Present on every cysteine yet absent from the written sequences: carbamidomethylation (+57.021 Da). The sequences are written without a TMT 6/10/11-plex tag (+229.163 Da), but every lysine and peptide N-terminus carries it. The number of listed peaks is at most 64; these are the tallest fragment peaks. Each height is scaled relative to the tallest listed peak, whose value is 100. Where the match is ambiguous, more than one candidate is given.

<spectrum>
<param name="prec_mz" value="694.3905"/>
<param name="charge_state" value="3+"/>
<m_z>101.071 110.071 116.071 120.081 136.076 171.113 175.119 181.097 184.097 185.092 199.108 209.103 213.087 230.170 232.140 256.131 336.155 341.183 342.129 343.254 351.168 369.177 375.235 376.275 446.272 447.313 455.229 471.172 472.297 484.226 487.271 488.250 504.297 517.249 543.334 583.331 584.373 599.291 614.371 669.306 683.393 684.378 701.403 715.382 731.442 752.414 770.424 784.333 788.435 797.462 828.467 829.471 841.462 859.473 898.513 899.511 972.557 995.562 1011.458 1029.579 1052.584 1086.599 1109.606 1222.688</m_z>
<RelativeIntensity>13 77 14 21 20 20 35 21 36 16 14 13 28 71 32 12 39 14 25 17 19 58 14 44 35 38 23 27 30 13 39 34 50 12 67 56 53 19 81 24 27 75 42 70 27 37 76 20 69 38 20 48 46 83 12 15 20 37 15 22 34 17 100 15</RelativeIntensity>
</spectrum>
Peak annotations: imm(H) = 110.071, internal LG = 171.113, y1 = 175.119, internal PT-18 = 181.097, internal PT = 199.108, internal HA = 209.103, tag ion = 230.170, internal GPT = 256.131, b1 = 343.254, y3 = 375.235, y4 = 446.272, b2 = 472.297, b3 = 543.334, y5 = 583.331, b4 = 614.371, b5-18 = 683.393, y6 = 684.378, b5 = 701.403, b6-18 = 770.424, b6 = 788.435, y7 = 797.462, b7-18 = 841.462, b7 = 859.473, y8 = 898.513, b8 = 972.557, y9 = 995.562, b9 = 1029.579, y10 = 1052.584, b10 = 1086.599, y11 = 1109.606, y12 = 1222.688
Candidate sequences:
  LEAASSALGGPTLTHAVTR (confidence 0.99)
PTMs: only the fixed ones | Monoisotopic mass: 2080.1480 Da | Mass error: +0.8 ppm | Explained intensity: 57% | Cleavages seen: 17 of 18 | Source protein: Ubiquitin carboxyl-terminal hydrolase 24 (USP24, Q9UPU5) | Protein positions: 877-895 | Species: Homo sapiens | Residues the ladder does not order: V17-T18

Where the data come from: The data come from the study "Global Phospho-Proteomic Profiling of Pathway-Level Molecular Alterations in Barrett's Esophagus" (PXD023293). Sample: Homo sapiens. Recorded for this sample: material: esophageal biopsy; multiplexed: Barrett's esophagus, paired adjacent normal and non-Barrett's control biopsies. The proteins underwent trypsin digestion. The instrument used was Q Exactive HF-X. Charge deconvolution was applied to those fragments whose charge was readable.